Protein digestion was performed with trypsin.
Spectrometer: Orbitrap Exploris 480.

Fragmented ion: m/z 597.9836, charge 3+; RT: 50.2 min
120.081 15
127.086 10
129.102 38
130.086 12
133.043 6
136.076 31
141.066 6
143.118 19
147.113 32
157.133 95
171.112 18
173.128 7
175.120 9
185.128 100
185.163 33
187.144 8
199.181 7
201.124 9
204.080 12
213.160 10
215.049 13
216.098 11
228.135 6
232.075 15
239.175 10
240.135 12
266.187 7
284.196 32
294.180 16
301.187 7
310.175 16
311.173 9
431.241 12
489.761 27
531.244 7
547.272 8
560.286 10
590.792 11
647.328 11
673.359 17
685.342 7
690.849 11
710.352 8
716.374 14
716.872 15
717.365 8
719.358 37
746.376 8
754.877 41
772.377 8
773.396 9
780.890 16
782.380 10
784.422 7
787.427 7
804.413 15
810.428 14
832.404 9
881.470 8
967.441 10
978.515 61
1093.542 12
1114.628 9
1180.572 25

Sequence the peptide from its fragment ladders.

Neutral precursor mass: 1790.929 Da, from m/z 597.9836 at charge 3+.

Starting from water plus a proton (19.018), the y series reads from the C-terminus:
y1 147.113: +128.095 = K
y2 294.180: +147.067 = F
y3 431.241: +137.061 = H
y4 560.286: +129.045 = E
y5 673.359: +113.073 = L/I
y6 810.428: +137.069 = H
y7 881.470: +71.042 = A
y8 978.515: +97.045 = P
y9 1093.542: +115.027 = D
y10 1180.572: +87.030 = S
From: last y ion; to: whole peptide (MH+); difference: 611.36 = an open gap

For the b series, read from the N-terminus and start from a proton (1.007):
b2 185.128: +184.121 = a gap that may be A + L/I (this step gives no order)
b3 284.196: +99.068 = V

Between the cleavages of b 284.196 and y 1180.572, by the precursor mass: 328.18 = an open gap

These steps get as far as [gap 184.121]V[gap 328.18]SDPAHLEHFK, leaving the gaps open. L = Leu or Ile.

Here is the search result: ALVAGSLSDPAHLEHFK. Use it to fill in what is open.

184.121: AL, 184.121 by calculation
328.18: AGSL, 328.175 by calculation
Total: 1790.932 Da calculated, 1790.929 Da from the precursor.

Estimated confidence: firm
Fragment ions: 185.128 [b2], 157.133 [a2], 978.515 [y8], 754.877 [y14²⁺], 129.102 [y1-H2O], 719.358 [y13²⁺], 185.163 [int LV-CO], 284.196 [b3], 147.113 [y1], 489.761 [y8²⁺], 1180.572 [y10], 143.118 [int VA-CO], 171.112 [int VA], 673.359 [y5], 294.180 [y2], 120.081 [imm. F], 804.413 [y15²⁺], 810.428 [y6], 1093.542 [y9], 431.241 [y3], 130.086 [y1-NH3], 590.792 [y10²⁺], 690.849 [y12²⁺], 216.098 [int AGS], 647.328 [y11²⁺], 560.286 [y4], 213.160 [int LV], 201.124 [int SL], 710.352 [y13-H2O²⁺], 547.272 [y9²⁺], 881.470 [y7], 685.342 [int PAHLEH], 173.128 [int SL-CO], 266.187 [b3-H2O], 228.135 [int VAG]